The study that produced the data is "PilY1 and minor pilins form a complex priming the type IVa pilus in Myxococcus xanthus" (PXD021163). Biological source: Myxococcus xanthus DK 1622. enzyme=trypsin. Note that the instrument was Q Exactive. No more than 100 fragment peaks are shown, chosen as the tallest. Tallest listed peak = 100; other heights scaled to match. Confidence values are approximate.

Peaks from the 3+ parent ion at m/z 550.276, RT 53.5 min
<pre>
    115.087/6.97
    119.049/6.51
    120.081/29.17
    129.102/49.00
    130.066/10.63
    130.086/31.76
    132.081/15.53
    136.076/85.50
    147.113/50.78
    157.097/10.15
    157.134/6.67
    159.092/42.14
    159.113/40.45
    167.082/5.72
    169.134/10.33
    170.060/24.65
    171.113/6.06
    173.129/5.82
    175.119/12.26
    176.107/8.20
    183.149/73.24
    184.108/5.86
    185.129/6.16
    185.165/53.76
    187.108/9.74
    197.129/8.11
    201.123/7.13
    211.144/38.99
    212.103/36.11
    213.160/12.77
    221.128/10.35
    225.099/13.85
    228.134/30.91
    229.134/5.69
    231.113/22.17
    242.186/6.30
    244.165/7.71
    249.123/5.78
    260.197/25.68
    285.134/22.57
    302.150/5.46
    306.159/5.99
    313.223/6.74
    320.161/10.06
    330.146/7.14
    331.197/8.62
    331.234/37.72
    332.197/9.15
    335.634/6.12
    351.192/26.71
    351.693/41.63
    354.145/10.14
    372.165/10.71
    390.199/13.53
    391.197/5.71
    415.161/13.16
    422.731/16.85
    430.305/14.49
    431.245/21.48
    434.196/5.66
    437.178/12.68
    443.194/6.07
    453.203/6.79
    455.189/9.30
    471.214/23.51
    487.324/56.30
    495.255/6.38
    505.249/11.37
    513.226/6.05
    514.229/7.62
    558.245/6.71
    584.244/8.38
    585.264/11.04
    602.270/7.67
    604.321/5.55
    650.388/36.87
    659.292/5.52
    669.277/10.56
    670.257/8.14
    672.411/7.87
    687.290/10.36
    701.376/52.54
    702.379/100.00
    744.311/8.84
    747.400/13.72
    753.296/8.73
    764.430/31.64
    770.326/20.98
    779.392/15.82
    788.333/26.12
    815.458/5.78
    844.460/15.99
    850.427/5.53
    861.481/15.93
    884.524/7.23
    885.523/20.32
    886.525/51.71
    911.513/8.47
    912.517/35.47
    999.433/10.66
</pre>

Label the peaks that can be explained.
147.11,y1 +K
260.20,y2 +L
331.23,y3 +A
430.31,y4 +V
487.32,y5 +G
244.17,y5 2+
650.39,y6 +Y
764.43,y7 +N
861.48,y8 +P
431.25,y8 2+
471.21,b3 +WFH
558.25,b4 +S
687.29,b5 +E
788.33,b6 +T
443.19,b7 2+ +P
999.43,b8 +N
129.10,y1-H2O
130.09,y1-NH3
242.19,y2-H2O
313.22,y3-H2O
747.40,y7-NH3
844.46,y8-NH3
422.73,y8-NH3 2+
453.20,b3-H2O
669.28,b5-H2O
770.33,b6-H2O
434.20,b7-H2O 2+
306.16,a2
659.29,a5
228.13,internal GVA
320.16,internal YGV
372.17,internal FHS
391.20,internal YGVA
455.19,internal HSET
120.08,imm F
136.08,imm Y
159.09,imm W

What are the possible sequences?
WFHSETPNYGVALK
Confidence: 99%
Close rivals: none close

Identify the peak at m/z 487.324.
You are looking at y5 at m/z 487.324, which corresponds to the last 5 residues (GVALK), charge 1+.

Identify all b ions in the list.
b3, b4, b5, b6, b7 and b8.

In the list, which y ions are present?
y1, y2, y3, y4, y5, y6, y7 and y8.